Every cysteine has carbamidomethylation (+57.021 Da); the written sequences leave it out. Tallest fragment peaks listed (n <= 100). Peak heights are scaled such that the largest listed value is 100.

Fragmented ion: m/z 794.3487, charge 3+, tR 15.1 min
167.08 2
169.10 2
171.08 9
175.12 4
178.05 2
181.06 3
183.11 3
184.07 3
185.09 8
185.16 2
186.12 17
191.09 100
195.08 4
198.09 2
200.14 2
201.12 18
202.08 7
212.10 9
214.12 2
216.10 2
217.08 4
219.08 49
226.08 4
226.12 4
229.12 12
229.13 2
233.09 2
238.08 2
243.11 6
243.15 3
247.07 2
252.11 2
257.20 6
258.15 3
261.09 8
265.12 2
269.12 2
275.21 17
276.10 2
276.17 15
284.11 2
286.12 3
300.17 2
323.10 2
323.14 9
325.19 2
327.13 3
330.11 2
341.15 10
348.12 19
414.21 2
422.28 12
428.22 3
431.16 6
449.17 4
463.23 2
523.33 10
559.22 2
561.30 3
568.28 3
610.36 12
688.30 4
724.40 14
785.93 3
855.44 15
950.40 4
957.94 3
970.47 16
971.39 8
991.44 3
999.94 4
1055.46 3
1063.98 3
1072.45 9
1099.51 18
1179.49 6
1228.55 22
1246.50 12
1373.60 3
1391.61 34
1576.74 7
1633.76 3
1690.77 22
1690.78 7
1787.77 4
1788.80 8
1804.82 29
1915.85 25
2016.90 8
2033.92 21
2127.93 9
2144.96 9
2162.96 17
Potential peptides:
  SMETQNGGGKYEEDMNSTFKK (confidence 99%)
Mods: none | Calculated mass: 2380.0311 Da | Share of listed intensity explained: 69% | Bond coverage: 17 of 20 | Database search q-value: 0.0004 | From protein: Mediator of RNA polymerase II transcription subunit 14 (PF3D7_0709300, Q8IBZ6) | Organism: Plasmodium falciparum | Order not shown by the fragments: S1-M2, G9-K10
Fragment assignments:
- y2, 275.21
- y3, 422.28
- y4, 523.33
- y5, 610.36
- y6, 724.40
- y7, 855.44
- y7^2, 428.22
- y8, 970.47
- y9, 1099.51
- y10, 1228.55
- y11, 1391.61
- y13, 1576.74
- y14, 1633.76
- y15, 1690.78
- y16, 1804.82
- y18, 2033.92
- y19, 2162.96
- b2, 219.08
- b3, 348.12
- b4, 449.17
- y2-18, 257.20
- y11-18, 1373.60
- y17-17, 1915.85
- y17-18^2, 957.94
- y18-17, 2016.90
- y19-18, 2144.96
- b3-18, 330.11
- b4-18, 431.16
- b5-18, 559.22
- a2, 191.09
- internal NS-18, 184.07
- internal GK, 186.12
- internal NS, 202.08
- internal ME-28, 233.09
- internal QN, 243.11
- internal GGK, 243.15
- internal DM, 247.07
- internal ME, 261.09
- internal FK, 276.17
- internal NGGG, 286.12
- internal GGGK, 300.17

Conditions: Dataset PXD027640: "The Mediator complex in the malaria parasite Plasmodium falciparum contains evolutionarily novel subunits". Organism(s): Plasmodium falciparum 3D7. Experimental condition: strain: 3D7; genotype: PfMed31 HA-tagged; treatment: bait: PfMed31-HA. Proteins were subjected to digestion with trypsin. Mass spectrometer: Q Exactive.